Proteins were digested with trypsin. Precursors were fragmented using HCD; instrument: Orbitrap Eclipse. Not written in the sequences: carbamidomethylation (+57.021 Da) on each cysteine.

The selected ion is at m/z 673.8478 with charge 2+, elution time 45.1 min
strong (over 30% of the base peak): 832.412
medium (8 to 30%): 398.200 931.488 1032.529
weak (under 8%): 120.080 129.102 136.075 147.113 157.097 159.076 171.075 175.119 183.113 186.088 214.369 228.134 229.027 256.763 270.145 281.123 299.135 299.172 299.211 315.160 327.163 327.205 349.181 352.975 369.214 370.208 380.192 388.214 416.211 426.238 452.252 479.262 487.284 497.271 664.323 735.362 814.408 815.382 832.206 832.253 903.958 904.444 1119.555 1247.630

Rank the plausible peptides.
VGASTVPASLDSSR
Estimated confidence: 0.99

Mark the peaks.
a2 (129.102); b2 (157.097); internal AS (159.076); y1 (175.119); b3 (228.134); y3 (349.181); internal TVPA (369.214); b5-H2O (398.200); b5 (416.211); b6-H2O (497.271); y6 (664.323); y7 (735.362); y8-H2O (814.408); y8-NH3 (815.382); y8 (832.412); y9 (931.488); y10 (1032.529); y11 (1119.555); y13 (1247.630)

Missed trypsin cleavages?
It has none.